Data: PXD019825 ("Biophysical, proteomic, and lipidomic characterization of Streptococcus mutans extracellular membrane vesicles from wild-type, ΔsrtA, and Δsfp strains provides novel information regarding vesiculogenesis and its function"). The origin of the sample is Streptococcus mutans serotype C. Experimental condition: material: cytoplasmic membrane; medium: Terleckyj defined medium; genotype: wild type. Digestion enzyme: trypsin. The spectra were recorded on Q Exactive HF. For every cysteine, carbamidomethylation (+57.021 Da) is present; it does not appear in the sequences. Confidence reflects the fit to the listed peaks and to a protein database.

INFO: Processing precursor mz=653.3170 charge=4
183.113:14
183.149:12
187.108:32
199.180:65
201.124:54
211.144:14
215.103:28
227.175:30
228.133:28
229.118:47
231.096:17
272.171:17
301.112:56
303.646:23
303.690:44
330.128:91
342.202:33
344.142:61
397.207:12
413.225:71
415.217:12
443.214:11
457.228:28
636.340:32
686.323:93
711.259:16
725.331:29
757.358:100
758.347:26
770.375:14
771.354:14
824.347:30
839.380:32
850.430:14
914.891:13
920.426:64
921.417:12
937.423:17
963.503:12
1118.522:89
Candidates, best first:
- VDDLLLITADHGNDPTYAGTDHTR, probability 0.90
Precursor mass error: +1.2 ppm; Bond coverage: 9 of 23; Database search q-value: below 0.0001; Residues the ladder does not order: V1-D2, T8-D14, P15-T16, G19-D21, H22-R24
Fragment ions:
  757.358 y7
  686.323 y6
  330.128 b3
  1118.522 y10
  413.225 y3
  199.180 int(LL-CO)
  920.426 y8
  344.142 int(DDL)
  201.124 int(DL-CO)
  229.118 int(DL)
  342.202 int(DLL)
  187.108 a2
  227.175 int(LL)
  215.103 b2
  457.228 int(DDLL)
  914.891 y17++
  415.217 a4
  443.214 b4